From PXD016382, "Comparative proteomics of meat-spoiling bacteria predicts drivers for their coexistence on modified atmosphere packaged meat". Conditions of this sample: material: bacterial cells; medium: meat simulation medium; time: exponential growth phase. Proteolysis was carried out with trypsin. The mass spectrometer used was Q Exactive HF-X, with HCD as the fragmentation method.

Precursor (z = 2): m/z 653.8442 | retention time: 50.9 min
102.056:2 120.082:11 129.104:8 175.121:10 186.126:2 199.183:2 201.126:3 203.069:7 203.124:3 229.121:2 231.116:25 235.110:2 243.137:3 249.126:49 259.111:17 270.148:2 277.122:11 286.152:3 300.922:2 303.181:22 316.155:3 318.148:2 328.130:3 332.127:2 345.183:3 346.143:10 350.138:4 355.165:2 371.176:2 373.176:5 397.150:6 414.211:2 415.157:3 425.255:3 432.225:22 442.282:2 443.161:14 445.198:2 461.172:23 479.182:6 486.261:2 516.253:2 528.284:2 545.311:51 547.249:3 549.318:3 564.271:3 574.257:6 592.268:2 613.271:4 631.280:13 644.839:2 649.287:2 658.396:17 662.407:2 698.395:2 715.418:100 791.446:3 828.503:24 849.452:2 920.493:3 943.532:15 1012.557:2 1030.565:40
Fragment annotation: {"102.056": "a1", "120.082": "imm. F", "175.121": "y1", "201.126": "int. DL-CO", "203.069": "int. SD", "229.121": "int. DL", "235.110": "int. FS", "243.137": "int. IE", "249.126": "a2", "259.111": "b2-H2O", "277.122": "b2", "286.152": "y2-NH3", "303.181": "y2", "316.155": "int. SDL", "332.127": "int. FSD-H2O", "346.143": "b3-H2O", "350.138": "int. FSD", "373.176": "int. SDLG", "414.211": "y3-H2O", "432.225": "y3", "461.172": "b4-H2O", "479.182": "b4", "528.284": "y4-NH3", "545.311": "y4", "564.271": "a5", "574.257": "b5-H2O", "592.268": "b5", "631.280": "b6-H2O", "644.839": "p-H2O(2+)", "649.287": "b6", "658.396": "y5", "698.395": "y6-NH3", "715.418": "y6", "828.503": "y7", "943.532": "y8", "1012.557": "y9-H2O", "1030.565": "y9"}
Proposed peptides: {"EFSDLGIIEQR": "firm"}
Mods: none
Formula: C57H91N15O20
Monoisotopic mass: 1305.6565 Da
Error: +13.3 ppm
Cleavages seen: 9 of 10
Residues whose order the peaks leave open: E1-F2